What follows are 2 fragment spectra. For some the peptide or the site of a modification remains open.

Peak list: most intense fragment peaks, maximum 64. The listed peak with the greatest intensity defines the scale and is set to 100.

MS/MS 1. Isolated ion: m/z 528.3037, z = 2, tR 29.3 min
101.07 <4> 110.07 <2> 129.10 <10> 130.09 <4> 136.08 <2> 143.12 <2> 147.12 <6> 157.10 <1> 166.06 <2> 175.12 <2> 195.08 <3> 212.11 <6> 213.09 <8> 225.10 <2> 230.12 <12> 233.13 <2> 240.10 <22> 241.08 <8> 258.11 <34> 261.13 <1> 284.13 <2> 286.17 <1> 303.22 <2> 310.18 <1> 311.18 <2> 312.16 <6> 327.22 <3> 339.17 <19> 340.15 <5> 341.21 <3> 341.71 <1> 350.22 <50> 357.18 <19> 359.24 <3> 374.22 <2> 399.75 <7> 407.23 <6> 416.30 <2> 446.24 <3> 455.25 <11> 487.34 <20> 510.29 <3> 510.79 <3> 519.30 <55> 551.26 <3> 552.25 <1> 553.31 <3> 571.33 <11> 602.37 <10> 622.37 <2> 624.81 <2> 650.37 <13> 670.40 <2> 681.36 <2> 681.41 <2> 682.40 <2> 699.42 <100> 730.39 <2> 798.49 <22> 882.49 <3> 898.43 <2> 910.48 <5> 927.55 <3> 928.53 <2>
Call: QEVPDAIRK
Reliability: almost certain
Precursor error: +14.9 ppm
Peak annotations:
| m/z | ion |
|---|---|
| 101.07 | a(1) |
| 129.10 | y(1)-H2O |
| 130.09 | y(1)-NH3 |
| 147.12 | y(1) |
| 213.09 | internal PD |
| 230.12 | a(2) |
| 240.10 | b(2)-H2O |
| 241.08 | b(2)-NH3 |
| 258.11 | b(2) |
| 284.13 | internal PDA |
| 303.22 | y(2) |
| 312.16 | internal VPD |
| 339.17 | b(3)-H2O |
| 340.15 | b(3)-NH3 |
| 341.21 | y(6)-H2O++ |
| 341.71 | y(6)-NH3++ |
| 350.22 | y(6)++ |
| 357.18 | b(3) |
| 399.75 | y(7)++ |
| 416.30 | y(3) |
| 446.24 | b(8)-H2O++ |
| 455.25 | b(8)++ |
| 487.34 | y(4) |
| 519.30 | prec-H2O++ |
| 551.26 | b(5)-H2O |
| 553.31 | internal PDAIR |
| 602.37 | y(5) |
| 681.41 | y(6)-H2O |
| 682.40 | y(6)-NH3 |
| 699.42 | y(6) |
| 798.49 | y(7) |

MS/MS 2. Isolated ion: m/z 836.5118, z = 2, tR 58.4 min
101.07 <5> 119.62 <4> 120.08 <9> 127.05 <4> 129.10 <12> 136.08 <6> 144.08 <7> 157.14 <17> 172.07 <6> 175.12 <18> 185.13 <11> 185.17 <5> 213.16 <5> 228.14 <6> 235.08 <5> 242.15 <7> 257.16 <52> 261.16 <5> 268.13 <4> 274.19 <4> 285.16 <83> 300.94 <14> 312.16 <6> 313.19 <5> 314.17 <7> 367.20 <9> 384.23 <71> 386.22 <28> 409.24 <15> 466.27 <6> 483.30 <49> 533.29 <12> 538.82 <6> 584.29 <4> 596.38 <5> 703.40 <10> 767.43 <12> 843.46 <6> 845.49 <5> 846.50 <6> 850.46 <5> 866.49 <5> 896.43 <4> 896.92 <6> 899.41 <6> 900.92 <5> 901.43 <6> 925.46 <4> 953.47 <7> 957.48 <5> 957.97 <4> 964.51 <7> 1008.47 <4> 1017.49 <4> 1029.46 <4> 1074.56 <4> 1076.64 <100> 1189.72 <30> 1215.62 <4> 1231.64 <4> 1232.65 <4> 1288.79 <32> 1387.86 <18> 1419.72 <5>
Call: (cam)-NLVVLPIVGSTIPHR
Reliability: more likely than not
Peak annotations:
| m/z | ion |
|---|---|
| 144.08 | a(1) |
| 172.07 | b(1) |
| 175.12 | y(1) |
| 185.17 | internal LV-CO |
| 213.16 | internal LV |
| 257.16 | a(2) |
| 268.13 | b(2)-NH3 |
| 285.16 | b(2) |
| 367.20 | b(3)-NH3 |
| 384.23 | b(3) |
| 409.24 | y(3) |
| 466.27 | b(4)-NH3 |
| 483.30 | b(4) |
| 538.82 | y(10)++ |
| 596.38 | b(5) |
| 767.43 | y(7) |
| 866.49 | y(8) |
| 1076.64 | y(10) |
| 1189.72 | y(11) |
| 1288.79 | y(12) |
| 1387.86 | y(13) |

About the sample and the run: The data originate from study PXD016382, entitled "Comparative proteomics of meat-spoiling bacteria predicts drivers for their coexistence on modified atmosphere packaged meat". The peptides result from digestion with trypsin. The peptide ions were fragmented by HCD; the mass spectrometer was Q Exactive HF-X.